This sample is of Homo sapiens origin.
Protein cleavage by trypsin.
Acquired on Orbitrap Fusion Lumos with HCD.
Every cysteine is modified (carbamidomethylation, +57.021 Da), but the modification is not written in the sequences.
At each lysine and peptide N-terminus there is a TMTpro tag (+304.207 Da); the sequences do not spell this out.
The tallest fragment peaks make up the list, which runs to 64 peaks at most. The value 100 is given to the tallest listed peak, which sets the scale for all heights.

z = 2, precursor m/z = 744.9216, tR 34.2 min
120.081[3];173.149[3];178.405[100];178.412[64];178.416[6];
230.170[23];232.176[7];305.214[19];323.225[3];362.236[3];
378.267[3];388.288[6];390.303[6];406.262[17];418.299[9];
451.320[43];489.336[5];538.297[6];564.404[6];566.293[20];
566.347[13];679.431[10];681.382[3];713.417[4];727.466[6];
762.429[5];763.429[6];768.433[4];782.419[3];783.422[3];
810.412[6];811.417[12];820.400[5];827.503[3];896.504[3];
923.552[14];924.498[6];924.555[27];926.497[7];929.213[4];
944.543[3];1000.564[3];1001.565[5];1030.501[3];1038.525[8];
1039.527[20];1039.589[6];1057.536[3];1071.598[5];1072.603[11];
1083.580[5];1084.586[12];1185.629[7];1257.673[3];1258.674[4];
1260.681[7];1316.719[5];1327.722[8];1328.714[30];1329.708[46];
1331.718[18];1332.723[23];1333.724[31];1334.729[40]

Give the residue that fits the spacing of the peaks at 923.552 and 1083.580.
Between the peaks lies a gap of 160.028, matching cysteine (C) with carbamidomethylation, for which the residue mass is 160.031.

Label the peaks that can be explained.
ion	m/z
y_1	451.320
b_2	566.293
whole tag	305.214
b_1	406.262
y_5	923.552
y_2	566.347
y_3	679.431
b_6	1038.525
b_4	810.412
a_2	538.297
y_6	1083.580
a_1	378.267
immonium F	120.081
a_4	782.419

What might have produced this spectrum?
TCPFLDK (good, 95%)

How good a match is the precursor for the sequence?
Theoretical m/z = 744.9224, thus error = -1.1 ppm.

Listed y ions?
y1, y2, y3, y5 and y6.